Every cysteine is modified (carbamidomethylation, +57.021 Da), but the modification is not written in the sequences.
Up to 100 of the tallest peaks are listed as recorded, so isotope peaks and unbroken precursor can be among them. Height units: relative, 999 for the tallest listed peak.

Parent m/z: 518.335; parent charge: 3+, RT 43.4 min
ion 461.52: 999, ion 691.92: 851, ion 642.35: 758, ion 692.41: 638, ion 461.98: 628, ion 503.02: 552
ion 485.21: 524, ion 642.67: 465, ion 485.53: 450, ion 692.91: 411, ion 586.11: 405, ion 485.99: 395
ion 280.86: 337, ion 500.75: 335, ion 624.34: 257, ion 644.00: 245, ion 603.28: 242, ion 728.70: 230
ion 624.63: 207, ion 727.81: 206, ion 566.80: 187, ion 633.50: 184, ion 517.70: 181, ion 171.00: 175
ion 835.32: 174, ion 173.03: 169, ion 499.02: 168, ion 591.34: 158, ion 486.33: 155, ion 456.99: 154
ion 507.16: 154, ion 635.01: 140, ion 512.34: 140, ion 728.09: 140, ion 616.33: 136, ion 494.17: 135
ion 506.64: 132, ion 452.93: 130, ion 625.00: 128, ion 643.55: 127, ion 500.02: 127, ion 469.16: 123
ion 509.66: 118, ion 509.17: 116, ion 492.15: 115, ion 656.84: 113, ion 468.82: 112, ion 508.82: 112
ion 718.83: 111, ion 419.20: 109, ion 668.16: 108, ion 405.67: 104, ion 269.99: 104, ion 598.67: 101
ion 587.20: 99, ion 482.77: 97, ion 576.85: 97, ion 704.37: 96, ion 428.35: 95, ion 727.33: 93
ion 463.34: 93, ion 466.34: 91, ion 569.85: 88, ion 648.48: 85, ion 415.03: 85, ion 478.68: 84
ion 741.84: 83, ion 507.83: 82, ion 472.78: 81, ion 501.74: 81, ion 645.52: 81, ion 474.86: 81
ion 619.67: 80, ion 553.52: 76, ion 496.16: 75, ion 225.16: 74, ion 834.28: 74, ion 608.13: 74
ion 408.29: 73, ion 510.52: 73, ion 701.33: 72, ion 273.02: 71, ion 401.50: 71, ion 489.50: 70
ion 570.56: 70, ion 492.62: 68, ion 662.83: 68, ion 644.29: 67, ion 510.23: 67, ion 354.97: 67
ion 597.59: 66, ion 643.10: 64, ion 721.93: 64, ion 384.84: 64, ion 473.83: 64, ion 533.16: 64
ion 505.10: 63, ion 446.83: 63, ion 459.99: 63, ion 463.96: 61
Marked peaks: 586.11: y12^2 | 642.35: y13^2 +I | 691.92: y14^2 +V | 461.98: y14^3 | 727.81: y15^2 +A | 485.53: y15^3 | 171.00: b2 +VA | 419.20: b8^2
Ranked matches:
  VAVIKAVRGATGLGLK (0.90)
Molecular formula: C70H129N21O18
Theoretical neutral mass: 1551.9824 Da
Explained intensity: 21%
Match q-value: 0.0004
Protein: Large ribosomal subunit protein bL12 (rplL, P0A7K4)
Residues: 67-82
Stretches of unproven order: K5-R8, G9-K16

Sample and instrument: The sample was sourced from Escherichia coli. Recorded for this sample: material: cells. Digestion enzyme: trypsin. Spectrometer: LTQ Orbitrap Elite. Expect fragment mass errors of up to 0.5 m/z.